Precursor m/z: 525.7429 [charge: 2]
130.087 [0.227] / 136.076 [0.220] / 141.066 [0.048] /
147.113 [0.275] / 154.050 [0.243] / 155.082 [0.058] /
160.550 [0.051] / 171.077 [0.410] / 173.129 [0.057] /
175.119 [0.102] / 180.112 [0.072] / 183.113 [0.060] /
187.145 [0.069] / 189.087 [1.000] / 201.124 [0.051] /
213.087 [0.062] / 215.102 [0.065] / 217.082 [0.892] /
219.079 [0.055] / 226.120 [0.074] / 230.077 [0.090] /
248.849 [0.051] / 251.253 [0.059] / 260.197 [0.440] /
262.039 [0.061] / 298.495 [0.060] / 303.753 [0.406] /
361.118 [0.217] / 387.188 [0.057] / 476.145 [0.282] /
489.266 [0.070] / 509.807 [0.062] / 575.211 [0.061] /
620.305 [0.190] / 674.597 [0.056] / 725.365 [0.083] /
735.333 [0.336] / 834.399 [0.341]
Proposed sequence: SEVDMNDIK (prob. 0.99)
Mods: none | Error: +1.3 ppm | Share of listed intensity explained: 63% | Measured neutral mass: 1049.471 Da
Assigned peaks: 147.11 [y1], 260.20 [y2], 489.27 [y4], 620.31 [y5], 735.33 [y6], 834.40 [y7], 217.08 [b2], 130.09 [y1-NH3], 189.09 [a2], 215.10 [int. VD], 230.08 [int. ND], 361.12 [int. DMN], 476.15 [int. DMND]

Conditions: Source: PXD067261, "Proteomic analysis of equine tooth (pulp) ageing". Sample species: Equus caballus. Conditions of this sample: material: dental pulp of cheek tooth; extract: guanidine hydrochloride extract. The protease used was trypsin. Mass spectrometer used: Q Exactive HF.